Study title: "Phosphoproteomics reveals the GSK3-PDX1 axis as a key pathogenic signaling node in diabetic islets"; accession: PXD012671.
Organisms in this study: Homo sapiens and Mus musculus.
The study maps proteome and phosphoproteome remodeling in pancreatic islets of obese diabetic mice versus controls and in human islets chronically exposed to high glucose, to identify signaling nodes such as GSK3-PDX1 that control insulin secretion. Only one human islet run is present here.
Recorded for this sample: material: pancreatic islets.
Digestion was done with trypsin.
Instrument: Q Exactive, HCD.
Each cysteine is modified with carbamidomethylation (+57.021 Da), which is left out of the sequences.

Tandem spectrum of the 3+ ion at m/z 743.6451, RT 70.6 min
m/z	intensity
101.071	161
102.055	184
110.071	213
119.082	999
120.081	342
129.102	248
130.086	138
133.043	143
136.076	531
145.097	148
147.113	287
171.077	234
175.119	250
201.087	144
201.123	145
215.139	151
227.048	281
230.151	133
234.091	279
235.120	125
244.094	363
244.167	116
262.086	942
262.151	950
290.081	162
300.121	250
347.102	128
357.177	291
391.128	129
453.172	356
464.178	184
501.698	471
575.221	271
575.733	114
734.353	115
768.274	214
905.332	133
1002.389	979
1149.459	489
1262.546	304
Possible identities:
1) TCEGYNEIIFPHCACDSR 99%
Elemental formula: C92H137N27O32S3
Theoretical neutral mass: 2227.9085 Da
Precursor error: +2.2 ppm
Intensity explained: 67%
Bond coverage: 9 of 17
Neutral mass: 2227.913 Da
Residues whose order the peaks leave open: T1-C2, G4-I8, C13-D16
Ion assignments: immonium E (102.06), immonium H (110.07), immonium F (120.08), immonium C(cam) (133.04), immonium Y (136.08), y1 (175.12), a2 (234.09), int. PH (235.12), int. NE (244.09), b2 (262.09), y2 (262.15), int. CE (290.08), int. CEG (347.10), int. NEI (357.18), b3 (391.13), y7^2 (453.17), int. EGYN (464.18), y8^2 (501.70), y6 (768.27), y7 (905.33), y8 (1002.39), y9 (1149.46), y10 (1262.55)